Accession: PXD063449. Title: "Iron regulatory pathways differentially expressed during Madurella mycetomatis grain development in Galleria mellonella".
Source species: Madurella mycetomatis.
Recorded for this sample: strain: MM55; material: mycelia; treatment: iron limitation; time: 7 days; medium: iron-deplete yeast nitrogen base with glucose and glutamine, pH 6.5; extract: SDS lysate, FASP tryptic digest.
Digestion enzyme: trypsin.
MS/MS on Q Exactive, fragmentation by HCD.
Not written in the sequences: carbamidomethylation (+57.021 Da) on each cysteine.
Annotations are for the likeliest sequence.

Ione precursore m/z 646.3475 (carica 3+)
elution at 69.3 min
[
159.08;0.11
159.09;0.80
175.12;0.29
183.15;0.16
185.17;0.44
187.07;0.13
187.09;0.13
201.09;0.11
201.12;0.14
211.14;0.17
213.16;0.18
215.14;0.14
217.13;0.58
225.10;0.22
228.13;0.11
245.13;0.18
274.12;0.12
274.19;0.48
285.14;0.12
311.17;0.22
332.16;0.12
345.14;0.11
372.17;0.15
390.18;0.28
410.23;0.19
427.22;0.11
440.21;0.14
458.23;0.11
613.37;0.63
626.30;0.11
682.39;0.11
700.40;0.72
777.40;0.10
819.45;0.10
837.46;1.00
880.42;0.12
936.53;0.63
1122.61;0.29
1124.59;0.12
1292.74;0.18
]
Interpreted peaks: 837.46 [y7]; 159.09 [imm(W)]; 700.40 [y6]; 613.37 [y5]; 936.53 [y8]; 217.13 [internal PF-CO]; 274.19 [y2]; 1122.61 [y9]; 175.12 [y1]; 225.10 [internal HS]; 410.23 [y7-H2O++]; 245.13 [internal PF]; 211.14 [b2]; 183.15 [a2]; 187.07 [internal EG]; 332.16 [internal PFS]; 159.08 [internal SA]; 345.14 [internal SAEG]; 682.39 [y6-H2O]; 201.09 [internal AE]; 819.45 [y7-H2O]
Best match: IPFSAEGLWVHSPLEVR
Est. probability: 99%
PTMs: none
Formula: C91H137N23O24
Monoisotopic mass: 1936.0207 Da
Precursor mass error: -0.0 ppm
Bonds covered: 8 of 16
Organism: Madurella mycetomatis
Order not fixed by the main ion series: I1-P2, F3-L8, P13-E15